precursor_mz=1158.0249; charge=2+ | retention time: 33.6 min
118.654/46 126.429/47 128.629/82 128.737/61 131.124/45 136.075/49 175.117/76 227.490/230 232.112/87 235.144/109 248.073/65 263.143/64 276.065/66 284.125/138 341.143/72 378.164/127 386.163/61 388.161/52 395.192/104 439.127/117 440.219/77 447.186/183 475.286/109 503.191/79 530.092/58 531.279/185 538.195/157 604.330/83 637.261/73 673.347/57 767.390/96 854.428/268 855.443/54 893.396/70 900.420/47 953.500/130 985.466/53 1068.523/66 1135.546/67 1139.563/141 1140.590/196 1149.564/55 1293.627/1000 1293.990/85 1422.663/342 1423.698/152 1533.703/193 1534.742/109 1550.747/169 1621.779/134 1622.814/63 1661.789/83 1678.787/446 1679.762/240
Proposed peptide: VYDC[+57.0215]VGAQEPQDVSYENTLK, very high, 99%
Chemical formula: C99H151N25O37S
Calculated mass: 2314.0423 Da
Share of listed intensity explained: 57%
Backbone bonds with an ion: 14 of 19
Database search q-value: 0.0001
Taxon: Bos taurus
Measured neutral mass: 2314.035 Da
Order not shown by the fragments: V1-Y2, P10-Q11, N17-K20
Annotation: imm. Y at 136.08; a2 at 235.14; b2 at 263.14; internal-DC[+57.0215] at 276.07; internal-PQD at 341.14; b3 at 378.16; internal-YDC[+57.0215] at 439.13; y4 at 475.29; b4 at 538.20; y5 at 604.33; b5 at 637.26; y6 at 767.39; y7 at 854.43; b8 at 893.40; y8 at 953.50; y9 at 1068.52; y11 at 1293.63; y12 at 1422.66; y13-NH3 at 1533.70; y13 at 1550.75; y14 at 1621.78; y15-NH3 at 1661.79; y15 at 1678.79

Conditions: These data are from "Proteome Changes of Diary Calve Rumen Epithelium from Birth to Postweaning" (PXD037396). The sample was obtained from Bos taurus. Conditions of this sample: strain: Holstein; material: rumen epithelium. The protease here was trypsin. The instrument in this experiment was Q Exactive HF; ions were fragmented by HCD.